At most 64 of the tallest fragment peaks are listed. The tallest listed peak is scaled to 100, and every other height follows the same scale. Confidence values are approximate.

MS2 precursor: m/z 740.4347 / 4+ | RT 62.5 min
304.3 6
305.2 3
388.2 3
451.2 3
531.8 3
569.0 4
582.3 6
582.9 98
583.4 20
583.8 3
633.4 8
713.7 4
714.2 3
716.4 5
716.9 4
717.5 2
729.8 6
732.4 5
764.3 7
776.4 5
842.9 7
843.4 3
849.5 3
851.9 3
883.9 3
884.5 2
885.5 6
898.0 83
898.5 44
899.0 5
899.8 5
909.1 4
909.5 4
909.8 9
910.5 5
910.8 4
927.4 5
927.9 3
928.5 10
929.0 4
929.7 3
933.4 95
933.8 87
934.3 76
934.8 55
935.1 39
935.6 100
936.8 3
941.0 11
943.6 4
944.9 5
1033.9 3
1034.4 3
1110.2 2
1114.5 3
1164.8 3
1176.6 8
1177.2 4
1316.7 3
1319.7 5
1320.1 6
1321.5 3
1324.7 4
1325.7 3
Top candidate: (+304.21)-TNLVK(+304.21)PGLTYANPASTDRK(+304.21), probability 99%
Mods: a TMTpro tag on the N-terminus, a TMTpro tag on K5 and a TMTpro tag on K19 | Monoisotopic mass: 2957.7120 Da | Precursor mass error: -0.8 ppm | Bond coverage: 7 of 18 | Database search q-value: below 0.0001 | Protein match: Putative secreted solute-binding protein (KY5_6176, A0A291QI87) | Protein positions: 237-255 | Observed mass: 2957.710 Da | Order not fixed by the main ion series: T1-L3, G7-N12, P13-A14, S15-R18
Assigned peaks: 451.2: y1; 582.9: b5^2+; 633.4: b3; 732.4: b4; 849.5: y13^2+; 898.0: y14^2+; 910.5: y5; 941.0: b12^2+; 1164.8: b5

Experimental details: In terms of species, the sample is from Streptomyces formicae. Sample conditions: material: whole-cell biomass; medium: SFM agar; time: 5 days growth. Protein digestion was performed with trypsin. Instrument: Orbitrap Eclipse (fragmentation by CID). Fragment m/z values are accurate only to about 0.5.